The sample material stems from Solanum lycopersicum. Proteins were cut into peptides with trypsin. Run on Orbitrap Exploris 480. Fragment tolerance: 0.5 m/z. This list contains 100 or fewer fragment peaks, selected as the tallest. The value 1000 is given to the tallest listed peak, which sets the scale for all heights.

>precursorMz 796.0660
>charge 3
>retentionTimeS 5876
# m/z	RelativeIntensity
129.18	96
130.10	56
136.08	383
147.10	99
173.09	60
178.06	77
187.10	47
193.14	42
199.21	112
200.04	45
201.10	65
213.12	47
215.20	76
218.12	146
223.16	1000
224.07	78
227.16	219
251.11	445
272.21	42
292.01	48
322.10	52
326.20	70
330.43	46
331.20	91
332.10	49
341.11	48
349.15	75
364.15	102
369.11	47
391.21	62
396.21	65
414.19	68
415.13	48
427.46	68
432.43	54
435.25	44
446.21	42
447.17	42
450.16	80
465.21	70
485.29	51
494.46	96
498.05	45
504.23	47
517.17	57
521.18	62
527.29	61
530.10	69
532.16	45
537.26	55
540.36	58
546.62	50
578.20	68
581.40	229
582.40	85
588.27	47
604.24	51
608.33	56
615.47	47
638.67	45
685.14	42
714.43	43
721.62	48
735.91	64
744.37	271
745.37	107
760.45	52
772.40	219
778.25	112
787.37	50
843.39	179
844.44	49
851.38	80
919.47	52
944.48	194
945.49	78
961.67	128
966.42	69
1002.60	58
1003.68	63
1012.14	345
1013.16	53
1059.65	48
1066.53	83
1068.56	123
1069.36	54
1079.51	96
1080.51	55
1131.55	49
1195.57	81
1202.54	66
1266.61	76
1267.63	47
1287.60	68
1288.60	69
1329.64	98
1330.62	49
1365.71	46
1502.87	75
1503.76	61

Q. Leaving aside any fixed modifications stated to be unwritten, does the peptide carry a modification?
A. No, nothing to report.

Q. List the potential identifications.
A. SYITGYQASKDDITVYSYLAK, probability 99%

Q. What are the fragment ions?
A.
136.08: Y immonium
147.10: y1+
201.10: y2-NH3+
218.12: y2+
223.16: a2+
251.11: b2+
331.20: y3+
364.15: b3+
447.17: b4-H2O+
465.21: b4+
494.46: y4+
504.23: b5-H2O+
581.40: y5+
582.40: y5+ iso1
744.37: y6+
745.37: y6+ iso1
772.40: b14++
787.37: y14++
843.39: y7+
844.44: y7+ iso1
851.38: y15++
944.48: y8+
945.49: y8+ iso1
961.67: y17++
1012.14: y18++
1068.56: y19++
1287.60: y11+
1288.60: y11+ iso1
1329.64: b12+
1330.62: b12+ iso1
1502.87: y13+
1503.76: y13+ iso1

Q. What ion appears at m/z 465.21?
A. m/z 465.21: b4+, the first 4 residues (SYIT), charge 1+.

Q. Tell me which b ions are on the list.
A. b2, b3, b4, b12 and b14.

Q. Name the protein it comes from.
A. Ripening regulated protein DDTFR10 (DDTFR10, A0A3Q7I245), residues 25 to 45.